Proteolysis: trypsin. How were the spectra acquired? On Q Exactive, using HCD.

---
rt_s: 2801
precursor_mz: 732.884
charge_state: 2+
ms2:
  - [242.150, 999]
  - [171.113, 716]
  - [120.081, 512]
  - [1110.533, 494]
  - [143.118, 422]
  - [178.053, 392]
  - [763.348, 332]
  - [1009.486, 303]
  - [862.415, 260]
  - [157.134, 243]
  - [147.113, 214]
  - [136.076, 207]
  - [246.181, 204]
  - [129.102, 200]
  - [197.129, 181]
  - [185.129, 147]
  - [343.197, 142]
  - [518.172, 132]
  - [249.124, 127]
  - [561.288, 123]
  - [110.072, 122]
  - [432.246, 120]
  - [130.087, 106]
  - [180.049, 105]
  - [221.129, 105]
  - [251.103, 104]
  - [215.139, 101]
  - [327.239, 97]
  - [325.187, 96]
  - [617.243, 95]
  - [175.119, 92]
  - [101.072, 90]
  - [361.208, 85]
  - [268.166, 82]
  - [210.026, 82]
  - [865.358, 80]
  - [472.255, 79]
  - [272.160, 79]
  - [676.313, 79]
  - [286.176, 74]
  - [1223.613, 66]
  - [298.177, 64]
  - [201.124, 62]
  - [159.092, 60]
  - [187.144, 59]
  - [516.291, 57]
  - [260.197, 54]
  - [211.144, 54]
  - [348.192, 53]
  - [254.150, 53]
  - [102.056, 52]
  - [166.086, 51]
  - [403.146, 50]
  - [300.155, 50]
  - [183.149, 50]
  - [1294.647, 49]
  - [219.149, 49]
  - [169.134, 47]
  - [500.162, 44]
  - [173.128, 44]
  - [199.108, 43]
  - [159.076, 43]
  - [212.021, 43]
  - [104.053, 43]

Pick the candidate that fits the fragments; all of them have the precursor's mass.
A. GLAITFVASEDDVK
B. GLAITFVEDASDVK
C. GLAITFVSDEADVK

Answer: C, GLAITFVSDEADVK. The matched b and y ions number 11 for A, 11 for B and 14 for C.

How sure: confident
Peak labels: 102.056: E immonium, 120.081: F immonium, 129.102: y1-H2O, 130.087: y1-NH3, 143.118: a2, 147.113: y1, 157.134: internal LA-CO, 171.113: b2, 185.129: internal LA, 187.144: internal IT-CO, 197.129: internal IT-H2O, 215.139: internal IT, 221.129: internal TF-CO, 242.150: b3, 246.181: y2, 249.124: internal TF, 268.166: internal AIT-H2O, 286.176: internal AIT, 343.197: y3-H2O, 348.192: internal TFV, 361.208: y3, 403.146: internal SDEA, 432.246: y4, 561.288: y5, 676.313: y6, 763.348: y7, 862.415: y8, 1009.486: y9, 1110.533: y10, 1223.613: y11, 1294.647: y12